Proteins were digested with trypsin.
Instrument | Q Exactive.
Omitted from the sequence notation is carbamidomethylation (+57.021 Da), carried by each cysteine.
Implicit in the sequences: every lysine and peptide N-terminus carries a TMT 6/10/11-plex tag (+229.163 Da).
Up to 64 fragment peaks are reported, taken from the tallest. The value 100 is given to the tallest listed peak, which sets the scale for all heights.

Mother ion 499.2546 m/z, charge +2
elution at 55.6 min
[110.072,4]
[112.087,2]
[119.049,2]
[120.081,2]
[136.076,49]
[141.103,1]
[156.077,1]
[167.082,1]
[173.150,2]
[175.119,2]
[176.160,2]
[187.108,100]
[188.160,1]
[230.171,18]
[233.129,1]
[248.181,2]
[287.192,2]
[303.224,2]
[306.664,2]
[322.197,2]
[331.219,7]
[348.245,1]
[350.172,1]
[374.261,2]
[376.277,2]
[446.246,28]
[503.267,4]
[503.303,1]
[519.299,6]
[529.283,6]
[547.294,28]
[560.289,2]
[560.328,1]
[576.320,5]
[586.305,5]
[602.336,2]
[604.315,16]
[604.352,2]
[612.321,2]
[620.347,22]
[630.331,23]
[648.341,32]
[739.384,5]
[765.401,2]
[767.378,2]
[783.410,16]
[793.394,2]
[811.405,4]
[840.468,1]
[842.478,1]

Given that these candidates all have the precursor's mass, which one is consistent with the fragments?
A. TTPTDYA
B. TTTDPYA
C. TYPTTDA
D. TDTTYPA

Option: D; peptide: TDTTYPA.

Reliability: strong, 90%
Fragment assignments: y2 (187.108), y3 (350.172), b1 (331.219), b2 (446.246), b3 (547.294), b4 (648.341), b5 (811.405), b3-H2O (529.283), b4-H2O (630.331), b5-H2O (793.394), a1 (303.224), a3 (519.299), a4 (620.347), a5 (783.410), immonium Y (136.076), cleaved tag (230.171)